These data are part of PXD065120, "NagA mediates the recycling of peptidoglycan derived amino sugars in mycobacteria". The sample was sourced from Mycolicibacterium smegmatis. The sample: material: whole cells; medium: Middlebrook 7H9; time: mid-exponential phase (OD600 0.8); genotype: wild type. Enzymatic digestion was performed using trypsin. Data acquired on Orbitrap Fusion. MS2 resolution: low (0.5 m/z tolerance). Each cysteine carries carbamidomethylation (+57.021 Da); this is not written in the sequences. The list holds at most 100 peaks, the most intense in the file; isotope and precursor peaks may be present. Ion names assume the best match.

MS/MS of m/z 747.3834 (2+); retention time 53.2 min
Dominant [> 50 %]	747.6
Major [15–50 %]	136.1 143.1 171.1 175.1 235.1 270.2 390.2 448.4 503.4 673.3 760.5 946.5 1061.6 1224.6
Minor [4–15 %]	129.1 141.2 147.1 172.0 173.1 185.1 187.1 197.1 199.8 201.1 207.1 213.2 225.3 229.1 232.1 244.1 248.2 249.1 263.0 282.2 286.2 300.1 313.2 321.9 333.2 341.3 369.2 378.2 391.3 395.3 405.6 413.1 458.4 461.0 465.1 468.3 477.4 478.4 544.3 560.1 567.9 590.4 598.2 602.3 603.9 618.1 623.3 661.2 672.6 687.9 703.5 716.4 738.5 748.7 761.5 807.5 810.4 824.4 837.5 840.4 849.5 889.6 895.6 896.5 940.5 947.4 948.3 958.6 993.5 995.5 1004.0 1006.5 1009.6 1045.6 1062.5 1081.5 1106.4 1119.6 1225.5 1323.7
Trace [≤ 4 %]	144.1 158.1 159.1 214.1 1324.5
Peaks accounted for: 175.1 is y1+ | 232.1 is y2+ | 333.2 is y3+ | 390.2 is y4+ | 503.4 is y5+ | 602.3 is y6+ | 703.5 is y7+ | 760.5 is y8+ | 889.6 is y9+ | 946.5 is y10+ | 1061.6 is y11+ | 1224.6 is y12+ | 1323.7 is y13+ | 171.1 is b2+ | 270.2 is b3+ | 158.1 is y1-NH3+ | 716.4 is b7-H2O+ | 143.1 is a2+ | 738.5 is parent-H2O++ | 136.1 is immonium Y | 391.3 is y4+ 13C | 761.5 is y8+ 13C | 947.4 is y10+ 13C | 1062.5 is y11+ 13C | 1225.5 is y12+ 13C | 1324.5 is y13+ 13C
Possible identities: {"AVVYDGEGTVLGTGR": "99%"}
PTMs: none | Molecular formula: C64H104N18O23 | Precursor error: +0.1 ppm | Explained intensity: 39% | Bond coverage: 13 of 14 | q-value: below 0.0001